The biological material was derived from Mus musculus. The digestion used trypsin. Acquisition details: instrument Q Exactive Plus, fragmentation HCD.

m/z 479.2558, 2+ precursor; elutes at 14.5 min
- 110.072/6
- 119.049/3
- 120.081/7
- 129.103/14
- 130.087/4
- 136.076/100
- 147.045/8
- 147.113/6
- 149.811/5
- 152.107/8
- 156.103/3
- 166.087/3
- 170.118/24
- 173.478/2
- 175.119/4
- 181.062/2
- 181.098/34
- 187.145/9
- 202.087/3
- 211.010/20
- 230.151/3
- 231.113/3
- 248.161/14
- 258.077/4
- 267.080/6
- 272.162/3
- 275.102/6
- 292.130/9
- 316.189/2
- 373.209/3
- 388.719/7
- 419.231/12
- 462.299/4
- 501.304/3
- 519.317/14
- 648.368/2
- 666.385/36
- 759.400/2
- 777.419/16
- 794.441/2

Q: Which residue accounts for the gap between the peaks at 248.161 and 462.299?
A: The interval measures 214.138 and matches lysine (K) with hydroxyisobutyrylation, residue mass 214.132.

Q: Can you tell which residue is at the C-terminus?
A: Lysine, written K.

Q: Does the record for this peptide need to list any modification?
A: Yes. What should be reported: hydroxyisobutyrylation on K5.

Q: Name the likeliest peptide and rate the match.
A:
1. YQFGK[+86.0368]TK (0.90)

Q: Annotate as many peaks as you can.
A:
120.081	imm(F)
129.103	y1-H2O+
130.087	y1-NH3+
136.076	imm(Y)
147.113	y1+
230.151	y2-H2O+
248.161	y2+
272.162	int. GK[+86.0368]
275.102	b2-NH3+
292.130	b2+
316.189	int. K[+86.0368]T
373.209	int. GK[+86.0368]T
388.719	y6-H2O++
419.231	int. FGK[+86.0368]
462.299	y3+
501.304	y4-H2O+
519.317	y4+
648.368	y5-H2O+
666.385	y5+
777.419	y6-NH3+
794.441	y6+

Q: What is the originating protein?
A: Unconventional myosin-Va (Myo5a, Q99104), residues 741 to 747.

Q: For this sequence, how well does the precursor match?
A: Theoretical m/z = 479.2556, thus error = +0.3 ppm.

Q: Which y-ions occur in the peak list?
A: y1, y2, y3, y4, y5 and y6.